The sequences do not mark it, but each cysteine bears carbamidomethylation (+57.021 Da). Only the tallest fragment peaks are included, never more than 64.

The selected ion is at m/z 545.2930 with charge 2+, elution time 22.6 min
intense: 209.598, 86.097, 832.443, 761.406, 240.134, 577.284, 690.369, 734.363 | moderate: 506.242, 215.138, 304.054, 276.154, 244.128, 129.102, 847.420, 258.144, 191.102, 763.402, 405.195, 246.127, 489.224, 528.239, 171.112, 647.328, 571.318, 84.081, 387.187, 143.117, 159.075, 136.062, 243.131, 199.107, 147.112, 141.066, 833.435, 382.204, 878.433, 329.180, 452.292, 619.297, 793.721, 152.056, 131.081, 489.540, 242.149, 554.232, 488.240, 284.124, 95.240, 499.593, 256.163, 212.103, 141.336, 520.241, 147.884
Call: GTVAALATEEK
Confidence: 0.99
Modifications: none | Calculated monoisotopic mass: 1088.5714 Da | Precursor mass error: +0.1 ppm | Backbone bonds with an ion: 9 of 10 | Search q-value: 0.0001 | Organism: Toxoplasma gondii | Precursor neutral mass: 1088.571 Da | Order not shown by the fragments: G1-T2
Peaks accounted for: [(86.097, "L/I immonium"), (832.443, "y8+"), (761.406, "y7+"), (240.134, "b3-H2O+"), (577.284, "y5+"), (690.369, "y6+"), (506.242, "y4+"), (276.154, "y2+"), (129.102, "y1-H2O+"), (258.144, "b3+"), (405.195, "y3+"), (489.224, "y4-NH3+"), (171.112, "int(VA)"), (84.081, "K-NH3 immonium"), (387.187, "y3-H2O+"), (143.117, "int(VA-CO)"), (159.075, "b2+"), (147.112, "y1+"), (141.066, "b2-H2O+"), (382.204, "b5-H2O+"), (329.180, "b4+"), (131.081, "a2+"), (242.149, "int(VAA)"), (488.240, "y4-H2O+"), (256.163, "int(AAL)")]

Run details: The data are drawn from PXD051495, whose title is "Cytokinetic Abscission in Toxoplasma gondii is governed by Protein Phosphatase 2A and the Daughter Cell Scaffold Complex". The sample under study is from Toxoplasma gondii. The study characterizes a predicted protein phosphatase 2A complex (PP2A-2) and Daughter Cell Scaffold proteins needed for cytokinetic abscission in Toxoplasma gondii tachyzoites. Co-immunoprecipitation of epitope-tagged PP2A-A2 (myc) and PP2A-C2 (Ty) from conditional knockdown strains, with the parental DiCre strain as control, was analysed by mass spectrometry to find interacting partners, in one biological replicate; the soluble input fraction was also analysed. The protease here was trypsin. The peptides were measured on Q Exactive HF.